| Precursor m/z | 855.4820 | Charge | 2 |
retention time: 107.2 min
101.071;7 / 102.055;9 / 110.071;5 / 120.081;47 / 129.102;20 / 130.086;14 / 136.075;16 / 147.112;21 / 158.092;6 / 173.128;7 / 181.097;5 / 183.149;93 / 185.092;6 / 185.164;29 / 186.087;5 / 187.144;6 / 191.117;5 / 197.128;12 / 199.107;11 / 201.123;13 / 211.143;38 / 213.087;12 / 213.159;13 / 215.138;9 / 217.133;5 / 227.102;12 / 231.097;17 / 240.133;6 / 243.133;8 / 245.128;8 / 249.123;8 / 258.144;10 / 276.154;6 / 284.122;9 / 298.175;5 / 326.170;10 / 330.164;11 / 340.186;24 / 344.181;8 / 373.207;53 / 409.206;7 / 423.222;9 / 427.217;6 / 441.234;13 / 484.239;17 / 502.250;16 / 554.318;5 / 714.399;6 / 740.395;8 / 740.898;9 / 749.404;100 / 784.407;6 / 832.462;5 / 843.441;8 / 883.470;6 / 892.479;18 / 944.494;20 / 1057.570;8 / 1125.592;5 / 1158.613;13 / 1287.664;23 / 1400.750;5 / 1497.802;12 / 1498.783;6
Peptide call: LVPIETLTEVIEPEK
Estimated probability: 0.99
Lower-ranked matches: none close
PTMs: none; Formula: C78H132N16O26; Monoisotopic mass: 1708.9499 Da; Mass error: -0.2 ppm; Cleavages seen: 12 of 14; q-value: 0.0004; Neutral mass: 1708.949 Da; Residues whose order the peaks leave open: L1-V2, V10-I11
Fragment assignments:
102.055  immonium E
129.102  y1-H2O
130.086  y1-NH3
147.112  y1
183.149  PI-CO internal
185.164  a2
187.144  TL-CO internal
197.128  VP internal
199.107  EP-CO internal
211.143  PI internal
213.087  ET-H2O internal
213.159  b2
215.138  TL internal
227.102  EP internal
231.097  ET internal
243.133  IE internal
258.144  y2-H2O
276.154  y2
326.170  IET-H2O internal
330.164  TEV internal
340.186  PIE internal
344.181  IET internal
373.207  y3
441.234  PIET internal
484.239  y4-H2O
502.250  y4
554.318  PIETL internal
714.399  y6
740.395  y13-H2O(2+)
740.898  y13-H2O(2+) 13C
749.404  y13(2+)
843.441  y7
944.494  y8
1057.570  y9
1158.613  y10
1287.664  y11
1400.750  y12
1497.802  y13

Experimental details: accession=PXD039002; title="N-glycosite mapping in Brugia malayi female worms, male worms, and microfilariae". Source species: Brugia malayi. Conditions of this sample: material: microfilariae; time: microfilariae; treatment: PNGase F deglycosylation in 18O water; extract: total tryptic peptides (no enrichment). Digestion enzyme: trypsin. Data were collected with HCD fragmentation on Q Exactive.